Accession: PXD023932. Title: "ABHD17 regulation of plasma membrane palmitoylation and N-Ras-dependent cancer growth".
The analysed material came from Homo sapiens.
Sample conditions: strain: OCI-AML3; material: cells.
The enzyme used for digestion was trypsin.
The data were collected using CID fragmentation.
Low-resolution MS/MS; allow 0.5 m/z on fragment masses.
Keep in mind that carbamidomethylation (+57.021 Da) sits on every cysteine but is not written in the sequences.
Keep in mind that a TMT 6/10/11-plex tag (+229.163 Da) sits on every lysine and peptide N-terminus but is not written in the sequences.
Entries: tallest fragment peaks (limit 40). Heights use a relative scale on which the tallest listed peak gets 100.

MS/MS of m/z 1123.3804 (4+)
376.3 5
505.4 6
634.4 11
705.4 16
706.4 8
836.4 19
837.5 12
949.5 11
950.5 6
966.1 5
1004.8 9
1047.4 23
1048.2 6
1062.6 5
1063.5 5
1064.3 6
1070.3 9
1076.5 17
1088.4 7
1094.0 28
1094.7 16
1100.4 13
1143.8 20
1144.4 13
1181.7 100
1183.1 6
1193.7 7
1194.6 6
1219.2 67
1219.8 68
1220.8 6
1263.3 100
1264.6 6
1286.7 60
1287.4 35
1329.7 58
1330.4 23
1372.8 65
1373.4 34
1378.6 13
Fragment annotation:
  376.3 y(1)+ +K
  505.4 y(2)+ +E
  634.4 y(3)+ +E
  705.4 y(4)+ +A
  836.4 y(5)+ +M
  949.5 y(6)+ +I
  1062.6 y(7)+ +L
  1264.6 y(9)+ +AM
  1372.8 y(25)++
  1088.4 b(14)++
  966.1 b(21)+++
  1219.2 b(29)+++
  706.4 y(4)+ isotope
  837.5 y(5)+ isotope
  950.5 y(6)+ isotope
Candidates, best first:
1. LKPAFIKPYGTVTAANSSFLTDGASAMLIMAEEK at M+1 - fairly high, 90%
Mods: only the fixed ones
Molecular formula: C193[13C]16H338N42[15N]4O57S2
Protein match: Trifunctional enzyme subunit beta, mitochondrial (HADHB, P55084)
Position in protein: 292-325
Observed mass: 4489.492 Da (M+1 peak)
Stretches of unproven order: L1-Y9, G10-A14, A15-T21, D22-S25, A26-M27